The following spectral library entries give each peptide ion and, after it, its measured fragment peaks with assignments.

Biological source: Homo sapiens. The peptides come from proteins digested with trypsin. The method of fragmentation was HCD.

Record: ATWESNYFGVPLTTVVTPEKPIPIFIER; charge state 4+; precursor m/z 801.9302
101.072 5
120.081 56 immonium F
129.103 29
136.076 22 immonium Y
145.097 6 a2
147.113 6
159.092 24 immonium W
173.092 9 b2
173.129 7 int(TV-CO)
175.120 14 y1
183.150 50 int(PL-CO)
187.145 63
199.109 6 int(TP)
201.124 11 int(TV)
211.145 37 int(PL)
215.140 25
227.103 16 int(PE)
230.078 6
235.145 5
240.135 5
263.140 8
284.161 8 int(TTV-H2O)
285.156 18
294.182 14 int(PLT-H2O)
302.172 5 int(TTV)
312.193 23 int(PLT)
316.130 8 int(WE)
330.166 6
341.163 10 b3-H2O
343.161 6
355.198 25 int(PEK)
377.219 11
387.729 11 y6(2+)
395.230 14
398.240 13
401.240 6 int(TTVV)
413.240 10 int(PLTT)
426.200 7
444.210 9
456.247 8 int(TPEK)
488.215 8 b4
491.277 7
494.298 17
512.313 13 int(PLTTV)
539.283 7
556.846 8 y9(2+)
557.294 9
564.315 13 y4
565.335 11 int(PEKPI)
593.365 5
611.384 10
620.319 6
666.383 5
669.893 30 y11(2+)
671.279 7 b6-H2O
678.068 10
678.401 14
680.267 6
684.071 17 y18(3+)
689.292 5 b6
694.415 10
712.424 9
720.418 21 y12(2+)
768.373 13
769.952 26 y13(2+)
774.452 47 y6
817.908 23
819.486 15 y14(2+)
819.988 19 y14(2+)+i
834.343 10 b7-H2O
835.329 8 b7-NH3
852.355 20 b7
870.010 26 y15(2+)
874.449 15
920.535 59 y16(2+)
924.974 35
976.486 5
977.075 15 y17(2+)
981.516 7
984.590 66 y8
993.591 35
1016.600 7 y18-H2O(2+)
1017.101 12 y18-H2O(2+)+i
1021.408 6
1025.603 100 y18(2+)
1038.432 12 b9-H2O
1039.041 5
1039.424 14 b9-NH3
1056.443 17 b9
1087.542 7
1096.051 20
1103.656 8 y20(2+)
1112.689 9 y9
1137.495 7 b10-H2O
1138.493 8 b10-NH3
1155.515 11 b10
1338.783 38 y11
1439.828 14 y12
1535.742 11
1538.900 11 y13
Confidence in the match: confident

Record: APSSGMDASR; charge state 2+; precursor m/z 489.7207
141.103 25 a2
147.077 2 int(SS-CO)
157.098 7 int(PS-CO)
167.082 2 int(PS-H2O)
169.098 17 b2
175.072 2 int(SS)
175.120 5 y1
185.093 10 int(PS)
187.072 2 int(DA)
214.083 3
238.119 2 b3-H2O
245.125 1 y2-NH3
254.114 3
256.130 4 b3
262.152 2 y2
307.141 1
325.153 2 b4-H2O
329.146 1 int(PSSG)
333.189 18 y3
343.162 1 b4
353.155 3 y7-H2O(2+)
387.664 1
396.670 4 y8-H2O(2+)
436.190 3
445.198 4 y9-H2O(2+)
446.187 1
448.216 12 y4
454.202 49 y9(2+)
462.706 1
480.715 1 precursor-H2O(2+)
575.211 1 int(PSSGMD)
579.258 9 y5
636.279 29 y6
705.301 3 y7-H2O
723.311 46 y7
774.321 5
792.332 9 y8-H2O
810.342 100 y8
820.331 4
907.393 6 y9
Confidence in the match: confident

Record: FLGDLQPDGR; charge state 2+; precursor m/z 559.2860
101.072 6 immonium Q
102.056 4
103.055 3
104.053 2
110.072 14
112.087 2 immonium R-NH3
115.087 5
116.071 2
120.081 100 immonium F
126.079 11
127.087 3
129.066 3
129.103 24
130.065 2
130.087 8
131.118 2
133.043 2
136.076 13
143.082 4
143.118 3 int(LG-CO)
147.113 9
154.074 3
155.082 4
157.097 8
157.134 3
158.093 4 y1-NH3
159.092 3
167.082 3
169.134 2
171.113 3 int(LG)
173.129 2
175.119 21 y1
181.097 2
183.113 2
183.150 5
184.108 3
185.092 5
185.129 3
185.165 4
186.088 2
187.144 4
197.129 3
199.109 2
199.181 4
200.140 3
201.124 5 int(DL-CO)
209.092 3
211.145 3
212.103 2
215.140 2
217.134 3
226.119 5 int(QP)
227.102 3
228.134 4
229.118 2 int(DL)
232.141 34 y2
233.165 64 a2
239.114 3
240.098 2
240.134 2
242.150 6 int(LQ)
244.166 2
245.128 2
249.123 2
256.166 5
258.144 3
261.160 15 b2
277.119 4
286.140 9 int(LGD)
288.203 3
318.182 3 b3
332.161 2
333.719 8
369.142 2
371.229 2
374.172 2
397.244 3
427.194 6 y4-NH3
430.241 5
433.209 8 b4
436.230 2
444.221 32 y4
461.203 3
518.298 2
550.300 2
554.269 3 y5-H2O
555.253 4 y5-NH3
572.279 12 y5
589.346 2
666.430 9
685.363 26 y6
695.331 3
713.812 3
748.386 5
800.389 7 y7
840.390 2 y8-NH3
857.412 79 y8
861.474 5
876.566 10
970.498 6 y9
Confidence in the match: confident

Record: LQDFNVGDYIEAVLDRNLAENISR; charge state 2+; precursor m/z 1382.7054
131.116 2
175.118 13 y1
225.122 2 b2-NH3
242.149 7 b2
244.092 3 int(QD)
245.122 2 y2-NH3
262.116 3 int(FN)
262.150 5 y2
263.100 2 int(DF)
294.143 2
357.175 11 b3
375.234 5 y3
377.144 4 int(DFN)
391.159 2 int(QDF)
428.213 2 int(NLAE)
472.249 4 y4-NH3
476.211 6 int(DFNV)
476.247 2 a4
489.276 19 y4
504.243 2 b4
505.200 2 int(QDFN)
536.795 15
573.265 3
587.244 3
589.295 2
601.260 5 b5-NH3
604.269 2
618.279 3
618.326 4
649.284 2
672.333 3 y6-NH3
682.317 2
689.356 7 y6
700.330 3 b6-NH3
700.384 2 y12(2+)
717.354 10 b6
735.902 15 y13(2+)
748.349 2
800.423 2 y14(2+)
802.444 3 y7
856.965 2 y15(2+)
857.460 3 y15(2+)+i
889.406 3 b8
899.456 3 y8-NH3
916.482 13 y8
929.992 4 y16-NH3(2+)
938.496 68 y16(2+)
938.998 100 y16(2+)+i
978.495 2
987.001 2 y17-H2O(2+)
987.500 5 y17-NH3(2+)
996.014 2 y17(2+)
996.510 4 y17(2+)+i
1012.553 2
1024.523 3 y18(2+)
1025.023 6 y18(2+)+i
1035.441 4 b9-NH3
1052.462 2 b9
1054.575 2 y9-H2O
1055.558 8 y9-NH3
1072.582 28 y9
1074.054 3
1074.555 5
1123.070 3
1131.580 4
1143.540 2
1165.552 2 b10
1170.588 4 y10-NH3
1196.101 6 y21-NH3(2+)
1204.610 35 y21(2+)
1205.111 85 y21(2+)+i
1254.115 4
1262.117 4 y22(2+)
1262.627 9 y22(2+)+i
1283.669 6 y11-NH3
1294.603 2
1295.597 2
1353.183 2
1360.682 3
1365.175 4
1365.681 15
1366.651 2
1368.186 2
1373.692 8 precursor-H2O(2+)
1374.188 34 precursor-NH3(2+)
1428.772 2
1453.779 6 y13-NH3
1464.690 2 b13
1470.792 4 y13
1471.800 5 y13+i
1582.814 7 y14-NH3
1583.818 8 y14-NH3+i
1693.806 4
1695.890 3 y15-NH3
1696.899 4 y15-NH3+i
1848.893 2 b16
1858.940 3
1876.981 2
1974.979 2
1988.998 2
Confidence in the match: confident